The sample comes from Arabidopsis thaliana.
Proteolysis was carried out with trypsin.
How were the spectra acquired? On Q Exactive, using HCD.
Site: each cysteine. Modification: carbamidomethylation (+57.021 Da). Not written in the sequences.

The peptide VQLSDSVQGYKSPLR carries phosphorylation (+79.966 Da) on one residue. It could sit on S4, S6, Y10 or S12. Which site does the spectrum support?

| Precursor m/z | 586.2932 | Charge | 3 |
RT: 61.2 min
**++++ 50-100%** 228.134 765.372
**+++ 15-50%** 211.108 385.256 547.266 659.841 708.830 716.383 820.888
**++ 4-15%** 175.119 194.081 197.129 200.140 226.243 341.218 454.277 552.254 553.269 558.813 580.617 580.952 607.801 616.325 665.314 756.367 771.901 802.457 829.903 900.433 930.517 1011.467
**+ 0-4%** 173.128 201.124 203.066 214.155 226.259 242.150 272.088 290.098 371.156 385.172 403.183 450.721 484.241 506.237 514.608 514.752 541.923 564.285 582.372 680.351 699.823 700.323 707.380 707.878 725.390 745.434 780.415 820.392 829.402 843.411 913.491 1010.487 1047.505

The evidence from y4 at 552.254 and y5 at 680.351 fits S12 and not Y10. Ion(s) y4 at 552.254, y9 2+ at 564.285 and y7 at 900.433: match for S12, no match for S6. The observation of y10 2+ at 607.801, y11 2+ at 665.314 and y7 at 900.433 is consistent with S12 and inconsistent with S4. The modification is on S12: VQLSDSVQGYKS[+79.9663]PLR.

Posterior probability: 99%
Peak identities: 175.119: y1, 385.256: y3, 552.254: y4, 680.351: y5, 843.411: y6, 900.433: y7, 450.721: y7 2+, 514.752: y8 2+, 564.285: y9 2+, 607.801: y10 2+, 665.314: y11 2+, 708.830: y12 2+, 765.372: y13 2+, 829.402: y14 2+, 553.269: y14 3+, 228.134: b2, 341.218: b3, 454.277: y4-H3PO4, 582.372: y5-H3PO4, 745.434: y6-H3PO4, 802.457: y7-H3PO4, 930.517: y8-H3PO4, 1010.487: y8-H2O, 1011.467: y8-NH3, 506.237: y8-NH3 2+, 558.813: y10-H3PO4 2+, 616.325: y11-H3PO4 2+, 659.841: y12-H3PO4 2+, 699.823: y12-H2O 2+, 700.323: y12-NH3 2+, 716.383: y13-H3PO4 2+, 756.367: y13-H2O 2+, 780.415: y14-H3PO4 2+, 820.392: y14-H2O 2+, 820.888: y14-NH3 2+, 211.108: b2-NH3, 200.140: a2, 580.617: precursor-NH3 3+, 173.128: int(LS-CO), 201.124: int(LS), 203.066: int(SD), 214.155: int(QL-CO), 242.150: int(QL), 272.088: int(SDS-H2O), 290.098: int(SDS), 403.183: int(LSDS), 580.952: precursor-NH3 3+ iso1, 829.903: y14 2+ iso1